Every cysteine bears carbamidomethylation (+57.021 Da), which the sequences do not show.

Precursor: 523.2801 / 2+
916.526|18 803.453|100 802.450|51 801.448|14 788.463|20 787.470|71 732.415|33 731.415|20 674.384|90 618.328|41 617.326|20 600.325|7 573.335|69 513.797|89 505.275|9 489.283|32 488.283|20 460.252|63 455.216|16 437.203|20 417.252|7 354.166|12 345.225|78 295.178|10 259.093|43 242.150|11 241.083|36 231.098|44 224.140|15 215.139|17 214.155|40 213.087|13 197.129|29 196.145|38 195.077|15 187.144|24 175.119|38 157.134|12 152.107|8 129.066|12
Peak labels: 175.119 y1, 345.225 y3, 460.252 y4, 573.335 y5, 674.384 y6, 787.470 y7, 259.093 b2, 241.083 b2-H2O, 354.166 b3-H2O, 455.216 b4-H2O, 231.098 a2, 187.144 internal-LT-CO, 197.129 internal-LT-H2O, 215.139 internal-LT
Matches:
#1 EELTLDGIR - 99%
Modifications: none
Formula: C44H76N12O17
Calculated monoisotopic mass: 1044.5451 Da
Share of listed intensity explained: 48%
Backbone bonds with an ion: 6 of 8
Source protein: Eukaryotic initiation factor 4A (RvY_12349, A0A1D1VJ68)
Residues: 251-259
Neutral mass: 1044.546 Da

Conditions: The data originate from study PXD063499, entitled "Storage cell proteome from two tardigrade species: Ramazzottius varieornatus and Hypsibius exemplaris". The study's record names Ramazzottius varieornatus and Hypsibius exemplaris. Sample details: material: storage cells; treatment: starved 48 h. The protease used was trypsin. For these measurements the instrument was Orbitrap Exploris 480 and fragmentation was done by HCD.